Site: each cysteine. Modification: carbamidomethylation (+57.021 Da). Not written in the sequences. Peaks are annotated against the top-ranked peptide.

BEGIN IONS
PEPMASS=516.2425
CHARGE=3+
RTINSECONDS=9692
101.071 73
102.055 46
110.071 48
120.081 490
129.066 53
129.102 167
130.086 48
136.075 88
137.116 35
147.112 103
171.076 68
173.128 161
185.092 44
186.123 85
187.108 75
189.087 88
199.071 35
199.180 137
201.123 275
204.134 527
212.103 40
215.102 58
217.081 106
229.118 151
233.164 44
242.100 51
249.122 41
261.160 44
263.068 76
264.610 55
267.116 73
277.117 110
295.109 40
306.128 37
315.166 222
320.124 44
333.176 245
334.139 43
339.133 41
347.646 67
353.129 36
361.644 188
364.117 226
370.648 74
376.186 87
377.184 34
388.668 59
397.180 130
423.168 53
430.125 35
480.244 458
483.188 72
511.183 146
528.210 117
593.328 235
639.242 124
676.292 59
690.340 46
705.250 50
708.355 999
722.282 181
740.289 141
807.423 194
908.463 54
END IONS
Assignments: y1 at 147.112 | y2 at 204.134 | y3 at 333.176 | y4 at 480.244 | y5 at 593.328 | y6 at 708.355 | y7 at 807.423 | y8 at 908.463 | b2 at 217.081 | b3 at 364.117 | b4 at 511.183 | b5 at 639.242 | b6 at 740.289 | y1-H2O at 129.102 | y1-NH3 at 130.086 | y2-H2O at 186.123 | y2-NH3 at 187.108 | y3-H2O at 315.166 | y6-H2O at 690.340 | b2-H2O at 199.071 | b6-CH4SO at 676.292 | b6-H2O at 722.282 | a2 at 189.087 | a4 at 483.188 | int. TV-CO at 173.128 | int. TV at 201.123 | int. VD at 215.102 | int. DL at 229.118 | int. LF-CO at 233.164 | int. FE-CO at 249.122 | int. LF at 261.160 | int. DM[+15.9949] at 263.068 | int. M[+15.9949]F-CO at 267.116 | int. FE at 277.117 | int. M[+15.9949]F at 295.109 | int. FEG at 334.139 | int. DLF at 376.186 | int. M[+15.9949]FQ at 423.168 | imm(Q) at 101.071 | imm(E) at 102.055 | imm(F) at 120.081
Shortlist:
- TDM[+15.9949]FQTVDLFEGK	0.99
PTMs: oxidation on M3
Calculated mass: 1545.7021 Da
Matched intensity: 81%
Backbone bonds with an ion: 11 of 12
Source protein: Transgelin (TAGLN, Q01995)
Organism: Homo sapiens
Residues the ladder does not order: T1-D2

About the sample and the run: Source species: Homo sapiens. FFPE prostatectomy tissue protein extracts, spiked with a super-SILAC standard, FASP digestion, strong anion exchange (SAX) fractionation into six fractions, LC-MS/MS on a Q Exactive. Conditions of this sample: material: FFPE prostate tissue; method: super-SILAC spike-in, SAX fractionation, Q Exactive. Digested with trypsin. Precursors were fragmented using HCD.